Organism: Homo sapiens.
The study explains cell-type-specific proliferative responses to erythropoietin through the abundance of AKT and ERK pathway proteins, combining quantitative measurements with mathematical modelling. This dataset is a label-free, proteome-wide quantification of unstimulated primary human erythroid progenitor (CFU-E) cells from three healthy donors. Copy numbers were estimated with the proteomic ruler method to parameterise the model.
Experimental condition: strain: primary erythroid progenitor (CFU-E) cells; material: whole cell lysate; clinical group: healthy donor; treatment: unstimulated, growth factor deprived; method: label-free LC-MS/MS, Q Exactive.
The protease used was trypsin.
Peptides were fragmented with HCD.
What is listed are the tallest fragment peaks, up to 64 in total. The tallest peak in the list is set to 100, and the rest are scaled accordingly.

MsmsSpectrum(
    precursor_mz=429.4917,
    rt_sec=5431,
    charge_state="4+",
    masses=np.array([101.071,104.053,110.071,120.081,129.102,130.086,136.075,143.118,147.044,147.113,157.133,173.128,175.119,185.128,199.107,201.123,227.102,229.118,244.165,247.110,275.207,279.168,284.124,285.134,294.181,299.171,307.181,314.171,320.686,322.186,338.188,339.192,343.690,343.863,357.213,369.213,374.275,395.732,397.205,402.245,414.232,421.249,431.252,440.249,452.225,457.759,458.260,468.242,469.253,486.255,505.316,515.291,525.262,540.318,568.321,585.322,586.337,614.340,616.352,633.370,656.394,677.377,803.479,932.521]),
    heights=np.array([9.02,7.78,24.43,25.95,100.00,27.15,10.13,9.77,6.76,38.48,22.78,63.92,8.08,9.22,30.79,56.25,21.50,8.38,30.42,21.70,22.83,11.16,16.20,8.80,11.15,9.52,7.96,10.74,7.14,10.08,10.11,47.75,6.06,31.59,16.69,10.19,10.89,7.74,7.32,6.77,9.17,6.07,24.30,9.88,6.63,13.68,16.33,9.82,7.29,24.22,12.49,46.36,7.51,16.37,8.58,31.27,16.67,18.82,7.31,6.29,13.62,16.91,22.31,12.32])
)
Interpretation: DLKEVTPEGLQMVKK
Estimated confidence: 0.99
Next best: none close
Formula: C75H131N19O24S | Matched intensity: 50% | Bonds covered: 12 of 14 | Residues whose order the peaks leave open: D1-L2, G9-L10
Fragment ions: y1-18 (129.102), a2 (201.123), y9^2 (515.291), y1 (147.113), y9^3 (343.863), b5 (585.322), y1-17 (130.086), b4 (486.255), y2 (275.207), y7 (803.479), b3 (357.213), a4 (458.260), int PEG (284.124), y8-18^2 (457.759), y4 (505.316), y8 (932.521), y3 (374.275), b4-18 (468.242), int GLQ (299.171), Q immonium (101.071), b2 (229.118), M immonium (104.053), int PEGLQ (525.262), int PEGL (397.205), y5-17 (616.352), y7^2 (402.245), y5 (633.370), b6^2 (343.690)